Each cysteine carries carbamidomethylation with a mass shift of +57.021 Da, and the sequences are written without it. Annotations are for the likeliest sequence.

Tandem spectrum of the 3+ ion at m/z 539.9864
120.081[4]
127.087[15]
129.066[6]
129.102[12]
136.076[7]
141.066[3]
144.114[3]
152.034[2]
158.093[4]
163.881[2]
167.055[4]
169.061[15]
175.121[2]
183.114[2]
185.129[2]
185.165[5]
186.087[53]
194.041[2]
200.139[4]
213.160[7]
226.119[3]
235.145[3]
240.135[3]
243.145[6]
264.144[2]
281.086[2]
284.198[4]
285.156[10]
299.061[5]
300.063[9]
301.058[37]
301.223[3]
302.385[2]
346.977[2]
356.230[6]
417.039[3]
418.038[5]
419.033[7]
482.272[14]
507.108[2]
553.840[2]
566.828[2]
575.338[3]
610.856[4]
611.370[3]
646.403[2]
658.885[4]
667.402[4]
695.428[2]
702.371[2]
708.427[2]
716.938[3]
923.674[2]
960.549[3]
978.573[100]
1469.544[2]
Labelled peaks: 129.10 -> y1-H2O, 158.09 -> a2, 169.06 -> b2-NH3, 185.13 -> internal LA, 185.17 -> internal VL-CO, 186.09 -> b2, 213.16 -> internal VL, 243.15 -> internal AK[Carbamyl], 284.20 -> internal VLA, 285.16 -> b3, 356.23 -> internal LAK[Carbamyl], 482.27 -> y4, 566.83 -> y10-NH3²⁺, 575.34 -> y10²⁺, 610.86 -> y11²⁺, 658.89 -> y12-NH3²⁺, 667.40 -> y12²⁺, 708.43 -> y13-NH3²⁺, 716.94 -> y13²⁺, 978.57 -> y9
Leading candidate: GQVLAK[Carbamyl]PGTIKPHTK
Posterior probability: 35%
Next best: anything else, 65%
Measured neutral mass: 1616.937 Da

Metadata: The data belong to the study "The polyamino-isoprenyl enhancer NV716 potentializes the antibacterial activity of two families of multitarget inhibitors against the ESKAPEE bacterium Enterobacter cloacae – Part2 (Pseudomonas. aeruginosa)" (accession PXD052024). The sample was sourced from Pseudomonas aeruginosa BWHPSA046. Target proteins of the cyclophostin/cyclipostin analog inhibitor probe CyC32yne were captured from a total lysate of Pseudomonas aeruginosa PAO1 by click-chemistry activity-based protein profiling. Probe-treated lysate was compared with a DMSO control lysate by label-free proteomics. Experimental condition: strain: PAO1; material: total cell lysate; extract: streptavidin enrichment of desthiobiotin-clicked proteins. Enzymatic digestion was performed using trypsin. Note that the instrument was Q Exactive Plus. The software merged each recognised isotope cluster into one peak at charge 1.